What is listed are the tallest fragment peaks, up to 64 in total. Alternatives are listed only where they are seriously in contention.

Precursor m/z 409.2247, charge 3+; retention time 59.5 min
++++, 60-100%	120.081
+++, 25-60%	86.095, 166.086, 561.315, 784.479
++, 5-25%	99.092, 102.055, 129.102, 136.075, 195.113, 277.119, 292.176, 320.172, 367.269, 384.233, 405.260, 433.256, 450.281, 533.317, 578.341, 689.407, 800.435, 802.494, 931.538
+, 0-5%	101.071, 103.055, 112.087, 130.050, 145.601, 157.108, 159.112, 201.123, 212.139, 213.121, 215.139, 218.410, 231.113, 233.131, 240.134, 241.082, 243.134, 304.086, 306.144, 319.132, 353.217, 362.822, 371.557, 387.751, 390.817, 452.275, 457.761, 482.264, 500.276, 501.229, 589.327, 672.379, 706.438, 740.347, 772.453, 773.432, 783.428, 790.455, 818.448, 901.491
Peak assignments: [(166.086, "y1"), (320.172, "b2"), (433.256, "b3"), (561.315, "b4"), (689.407, "b5"), (802.494, "b6"), (931.538, "b7"), (277.119, "y2-H2O"), (672.379, "b5-NH3"), (784.479, "b6-H2O"), (457.761, "b7-NH3^2"), (292.176, "a2"), (405.260, "a3"), (533.317, "a4"), (215.139, "internal IE-CO"), (243.134, "internal IE"), (86.095, "imm. L/I"), (101.071, "imm. Q"), (102.055, "imm. E"), (112.087, "imm. R-NH3"), (120.081, "imm. F"), (136.075, "imm. Y")]
Best match: RYLQKIEEF, 99%
Modifications: none
Error: +1.6 ppm
Matched intensity: 73%
Backbone bonds with an ion: 7 of 8
Organism: Homo sapiens
Observed mass: 1224.652 Da

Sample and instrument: The sample analysed here came from Homo sapiens. Recorded for this sample: extract: MHC class I immunoprecipitated peptides. Enzyme: none (no digestion step). Instrument used: orbitrap.